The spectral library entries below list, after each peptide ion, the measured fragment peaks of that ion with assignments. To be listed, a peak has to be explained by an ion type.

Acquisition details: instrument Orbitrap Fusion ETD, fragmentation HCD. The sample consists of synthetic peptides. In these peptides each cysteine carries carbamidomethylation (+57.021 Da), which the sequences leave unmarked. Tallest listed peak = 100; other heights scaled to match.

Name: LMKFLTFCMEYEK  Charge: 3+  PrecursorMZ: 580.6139
• 102.055 → 4.1 "Imm-E";
• 104.052 → 5.8 "Imm-M";
• 120.081 → 100.0 "Imm-F";
• 129.102 → 69.0 "y1-H2O";
• 130.086 → 18.2 "y1-NH3";
• 133.043 → 24.0 "Imm-C(cam)";
• 136.075 → 18.9 "Imm-Y";
• 147.113 → 36.5 "y1";
• 217.136 → 35.1 "a2";
• 245.132 → 4.3 "b2";
• 276.157 → 6.4 "y2";
• 421.120 → 5.6 "CME internal";
• 424.151 → 4.9 "MEY internal";
• 430.170 → 5.0 "y6^2";
• 439.220 → 16.2 "y3";
• 490.302 → 6.5 "KFLT internal";
• 520.297 → 5.9 "b4";
• 550.253 → 4.9 "y4-H2O";
• 568.264 → 27.2 "y4";
• 569.260 → 5.1 "y4 iso1";
• 633.384 → 5.8 "b5";
• 699.301 → 47.1 "y5";
• 716.418 → 12.1 "b6-H2O";
• 734.431 → 16.7 "b6";
• 748.344 → 24.2 "y11^2";
• 748.858 → 16.9 "y11^2 iso1";
• 813.879 → 15.2 "y12^2";
• 859.332 → 68.2 "y6";
• 1006.401 → 22.7 "y7";
• 1107.450 → 7.2 "y8";
• 1367.604 → 6.1 "y10"
Posterior probability: 99%

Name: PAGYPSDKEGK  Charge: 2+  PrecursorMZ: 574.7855
• 102.055 → 1.7 "Imm-E";
• 129.102 → 26.1 "y1-H2O";
• 130.086 → 5.4 "y1-NH3";
• 136.076 → 11.0 "Imm-Y";
• 141.102 → 24.4 "a2";
• 147.113 → 14.3 "y1";
• 159.076 → 1.8 "EG-CO internal";
• 167.082 → 1.6 "PS-H2O internal";
• 169.097 → 29.4 "b2";
• 185.092 → 2.4 "PS internal";
• 187.072 → 4.4 "EG internal";
• 187.107 → 2.2 "y2-NH3";
• 204.134 → 9.4 "y2";
• 226.119 → 35.2 "b3";
• 240.135 → 1.6 "KE-H2O internal";
• 258.146 → 2.6 "KE internal";
• 318.143 → 1.6 "GYP internal";
• 333.177 → 5.1 "y3";
• 361.187 → 59.7 "a4";
• 380.695 → 5.4 "y7^2";
• 389.182 → 27.0 "b4";
• 428.211 → 9.6 "PSDK internal";
• 461.271 → 7.4 "y4";
• 557.256 → 9.1 "PSDKE internal";
• 614.271 → 2.1 "PSDKEG internal";
• 663.331 → 5.2 "y6";
• 688.297 → 2.2 "b7";
• 742.373 → 8.2 "y7-H2O";
• 760.384 → 100.0 "y7";
• 923.444 → 6.2 "y8";
• 927.425 → 1.8 "b9-H2O";
• 945.433 → 2.5 "b9";
• 980.468 → 34.7 "y9";
• 1002.450 → 1.8 "b10";
• 1051.508 → 23.3 "y10"
Posterior probability: 99%

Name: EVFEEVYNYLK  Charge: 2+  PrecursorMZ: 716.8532
• 102.055 → 7.6 "a1";
• 120.081 → 79.4 "Imm-F";
• 129.102 → 15.8 "y1-H2O";
• 130.086 → 5.8 "y1-NH3";
• 136.076 → 7.3 "Imm-Y";
• 147.113 → 17.6 "y1";
• 201.123 → 100.0 "a2";
• 211.108 → 16.1 "b2-H2O";
• 229.118 → 46.6 "b2";
• 241.082 → 2.0 "EE-H2O internal";
• 249.123 → 26.2 "FE-CO internal";
• 250.123 → 2.0 "YN-CO internal";
• 259.092 → 10.5 "EE internal";
• 260.197 → 15.0 "y2";
• 277.118 → 54.3 "FE internal";
• 278.116 → 12.2 "YN internal";
• 358.175 → 20.9 "b3-H2O";
• 376.185 → 7.6 "b3";
• 377.182 → 3.5 "VYN internal";
• 388.149 → 2.0 "FEE-H2O internal";
• 391.199 → 1.7 "NYL internal";
• 400.224 → 1.6 "y6^2";
• 406.160 → 25.9 "FEE internal";
• 423.261 → 14.5 "y3";
• 441.175 → 8.5 "YNY internal";
• 477.236 → 4.5 "a4";
• 487.216 → 10.9 "b4-H2O";
• 505.228 → 9.9 "b4";
• 520.274 → 2.2 "y4-NH3";
• 537.304 → 24.0 "y4";
• 540.245 → 2.2 "VYNY internal";
• 554.263 → 1.4 "YNYL internal";
• 593.793 → 4.8 "y9-H2O^2";
• 602.797 → 4.9 "y9^2";
• 603.307 → 6.0 "y9^2 iso1";
• 616.259 → 8.0 "b5-H2O";
• 634.274 → 5.5 "b5";
• 683.336 → 3.7 "y5-NH3";
• 700.366 → 65.0 "y5";
• 799.435 → 50.0 "y6";
• 910.468 → 9.3 "y7-H2O";
• 911.454 → 6.2 "y7-NH3";
• 928.477 → 80.1 "y7";
• 1039.506 → 12.7 "y8-H2O";
• 1057.520 → 51.8 "y8";
• 1187.568 → 2.2 "y9-NH3";
• 1204.589 → 67.6 "y9"
Posterior probability: 99%

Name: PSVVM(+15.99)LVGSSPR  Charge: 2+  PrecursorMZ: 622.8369
• 157.097 → 26.9 "a2";
• 175.119 → 27.6 "y1";
• 185.092 → 52.4 "b2";
• 233.129 → 4.4 "M(+15.99)L-CO internal";
• 247.111 → 4.3 "VM(+15.99) internal";
• 255.145 → 8.3 "y2-NH3";
• 261.126 → 7.0 "M(+15.99)L internal";
• 266.150 → 15.6 "b3-H2O";
• 272.172 → 13.3 "y2";
• 284.161 → 99.0 "b3";
• 346.178 → 4.3 "VVM(+15.99) internal";
• 355.234 → 17.4 "a4";
• 359.204 → 12.6 "y3";
• 360.196 → 12.7 "VM(+15.99)L internal";
• 383.230 → 33.2 "b4";
• 431.726 → 7.9 "y8^2";
• 446.239 → 13.4 "y4";
• 449.256 → 7.7 "y9-CH4SO^2";
• 481.261 → 10.4 "y9^2";
• 503.257 → 100.0 "y5";
• 512.251 → 8.1 "b5-H2O";
• 530.264 → 28.0 "b5";
• 590.839 → 33.6 "p-CH4SO^2";
• 602.327 → 83.8 "y6";
• 613.830 → 34.7 "p-H2O^2";
• 615.347 → 7.5 "a6";
• 625.339 → 7.6 "b6-H2O";
• 643.347 → 26.2 "b6";
• 715.409 → 77.2 "y7";
• 742.413 → 8.5 "b7";
• 798.448 → 60.7 "y8-CH4SO";
• 799.441 → 19.2 "b8";
• 862.445 → 97.7 "y8";
• 897.519 → 47.8 "y9-CH4SO";
• 961.512 → 84.5 "y9";
• 996.591 → 15.0 "y10-CH4SO";
• 1043.546 → 16.8 "y10-NH3";
• 1060.579 → 23.7 "y10"
Posterior probability: 99%

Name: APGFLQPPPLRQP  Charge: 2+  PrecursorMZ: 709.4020
• 120.081 → 1.4 "Imm-F";
• 141.102 → 2.3 "a2";
• 155.082 → 1.7 "PG internal";
• 169.097 → 2.3 "b2";
• 226.118 → 3.4 "b3";
• 242.150 → 1.6 "LQ internal";
• 302.150 → 7.8 "PGF internal";
• 318.179 → 1.1 "GFL internal";
• 345.192 → 9.5 "a4";
• 354.215 → 1.7 "y6^2";
• 373.187 → 8.6 "b4";
• 389.217 → 1.2 "FLQ internal";
• 402.740 → 5.4 "y7^2";
• 415.234 → 7.4 "PGFL internal";
• 458.276 → 7.3 "a5";
• 486.271 → 9.3 "b5";
• 543.293 → 7.1 "PGFLQ internal";
• 586.335 → 4.0 "a6";
• 596.318 → 2.0 "b6-H2O";
• 597.303 → 2.2 "b6-NH3";
• 610.367 → 2.4 "y5";
• 614.330 → 17.2 "b6";
• 665.371 → 1.5 "y12-NH3^2";
• 673.883 → 3.2 "y12^2";
• 700.402 → 1.2 "p-H2O^2";
• 700.885 → 2.5 "p-NH3^2";
• 707.419 → 10.1 "y6";
• 787.447 → 1.8 "y7-NH3";
• 804.473 → 100.0 "y7";
• 915.508 → 4.6 "y8-NH3";
• 932.532 → 18.6 "y8";
• 1045.616 → 10.6 "y9";
• 1249.703 → 3.7 "y11"
Posterior probability: 99%